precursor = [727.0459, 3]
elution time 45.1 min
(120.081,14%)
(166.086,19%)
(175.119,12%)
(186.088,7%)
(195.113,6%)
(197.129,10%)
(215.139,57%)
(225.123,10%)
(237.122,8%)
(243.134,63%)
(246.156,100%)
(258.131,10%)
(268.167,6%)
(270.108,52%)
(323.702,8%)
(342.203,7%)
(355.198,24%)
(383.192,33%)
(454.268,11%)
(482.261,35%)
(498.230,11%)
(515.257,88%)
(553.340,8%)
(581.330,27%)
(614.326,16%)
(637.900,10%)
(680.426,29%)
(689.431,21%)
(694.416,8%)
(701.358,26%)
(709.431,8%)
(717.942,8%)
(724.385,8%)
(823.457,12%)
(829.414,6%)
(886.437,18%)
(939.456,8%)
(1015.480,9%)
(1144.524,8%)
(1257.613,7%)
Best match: ELVPGDIVVIEEGQSVPGDAR [confident, 99%]
Precursor mass error: -0.4 ppm
Backbone bonds with an ion: 14 of 20
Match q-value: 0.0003
Precursor neutral mass: 2178.116 Da
Identified fragments: {"246.156": "y2", "515.257": "y5", "243.134": "b2", "215.139": "a2", "270.108": "PGD internal", "482.261": "PGDIV internal", "383.192": "PGDI internal", "581.330": "PGDIVV internal", "701.358": "y7", "886.437": "y9", "614.326": "y6", "823.457": "b8", "175.119": "y1", "498.230": "y5-NH3", "197.129": "VP internal", "225.123": "b2-H2O", "258.131": "y5 2+", "1015.480": "y10", "724.385": "b7", "1144.524": "y11", "342.203": "b3", "1257.613": "y12", "186.088": "GQ internal", "829.414": "y8"}

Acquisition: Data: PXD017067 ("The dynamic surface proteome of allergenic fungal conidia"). Recorded for this sample: organism: Alternaria alternata; material: resting conidia. Digestion protease: trypsin. Acquisition instrument: Q Exactive.